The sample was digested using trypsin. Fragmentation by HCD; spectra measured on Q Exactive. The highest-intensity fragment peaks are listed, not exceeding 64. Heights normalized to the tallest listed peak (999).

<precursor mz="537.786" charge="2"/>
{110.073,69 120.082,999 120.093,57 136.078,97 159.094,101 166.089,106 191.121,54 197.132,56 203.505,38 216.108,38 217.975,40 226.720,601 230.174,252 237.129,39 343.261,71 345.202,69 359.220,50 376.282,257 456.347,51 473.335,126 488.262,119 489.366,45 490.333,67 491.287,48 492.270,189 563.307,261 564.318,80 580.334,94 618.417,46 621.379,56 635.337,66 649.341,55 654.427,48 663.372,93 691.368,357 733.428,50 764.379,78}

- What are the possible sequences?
  (+229.16)-DFAQFAF
Certainty: 99%

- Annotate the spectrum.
  y1 +F (166.089); y2 +A (237.129); b1 +(+229.16)-D (345.202); b2 +F (492.270); b3 +A (563.307); b4 +Q (691.368); a4 (663.372); F immonium (120.082); cleaved tag (230.174); b3 isotope (564.318)

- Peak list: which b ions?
  b1, b2, b3 and b4.

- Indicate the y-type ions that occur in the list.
  y1 and y2.